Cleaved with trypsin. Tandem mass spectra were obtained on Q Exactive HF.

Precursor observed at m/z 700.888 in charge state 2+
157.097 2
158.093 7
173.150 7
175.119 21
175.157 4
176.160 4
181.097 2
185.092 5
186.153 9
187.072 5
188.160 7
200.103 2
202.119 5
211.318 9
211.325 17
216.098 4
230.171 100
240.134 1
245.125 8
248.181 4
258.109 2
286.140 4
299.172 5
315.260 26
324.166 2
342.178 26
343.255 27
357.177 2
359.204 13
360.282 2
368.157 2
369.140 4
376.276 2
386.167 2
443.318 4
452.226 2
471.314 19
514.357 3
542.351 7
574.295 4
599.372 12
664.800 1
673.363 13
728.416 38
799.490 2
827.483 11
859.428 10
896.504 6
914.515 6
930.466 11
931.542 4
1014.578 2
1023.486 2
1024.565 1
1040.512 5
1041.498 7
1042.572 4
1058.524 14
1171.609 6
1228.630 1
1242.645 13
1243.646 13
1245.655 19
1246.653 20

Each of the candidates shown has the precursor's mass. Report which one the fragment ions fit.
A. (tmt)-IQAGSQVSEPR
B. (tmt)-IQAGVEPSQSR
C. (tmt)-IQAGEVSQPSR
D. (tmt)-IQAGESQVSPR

C, sequence (tmt)-IQAGEVSQPSR. How many b and y ions match? 8 for A, 10 for B, 15 for C and 12 for D.

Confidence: 0.99
Fragment assignments: internal-PS-CO (157.097), y1-NH3 (158.093), y1 (175.119), internal-PS (185.092), internal-GE (187.072), internal-QA (200.103), internal-SQ (216.098), tag ion (230.171), y2-NH3 (245.125), internal-AGE (258.109), internal-GEV (286.140), a1 (315.260), y3-NH3 (342.178), b1 (343.255), internal-AGEV (357.177), y3 (359.204), internal-QAGE (386.167), a2 (443.318), b2 (471.314), a3 (514.357), b3 (542.351), y5 (574.295), b4 (599.372), y6 (673.363), b5 (728.416), a6 (799.490), b6 (827.483), y8 (859.428), b7-H2O (896.504), b7 (914.515), y9 (930.466), a8 (1014.578), b8-H2O (1024.565), y10-H2O (1040.512), y10-NH3 (1041.498), b8 (1042.572), y10 (1058.524)